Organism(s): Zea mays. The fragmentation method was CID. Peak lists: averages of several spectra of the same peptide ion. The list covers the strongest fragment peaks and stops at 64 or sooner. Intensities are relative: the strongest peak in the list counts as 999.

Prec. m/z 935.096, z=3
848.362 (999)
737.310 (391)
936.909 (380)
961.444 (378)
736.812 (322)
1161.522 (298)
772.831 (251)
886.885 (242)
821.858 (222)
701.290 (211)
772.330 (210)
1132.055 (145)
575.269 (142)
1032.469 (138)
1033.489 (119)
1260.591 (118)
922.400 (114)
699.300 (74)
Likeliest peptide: FGFVTM(ox)STAEEANAAVEALN(deam)GTEVGDR
Match confidence: 0.90
Formula: C118H183N31O46S; Explained intensity: 48%
Identified fragments: 848.362 -> y8; 961.444 -> y9; 1161.522 -> y11; 575.269 -> y5; 1032.469 -> y10; 1033.489 -> y10 M+1; 1260.591 -> y12; 699.300 -> b6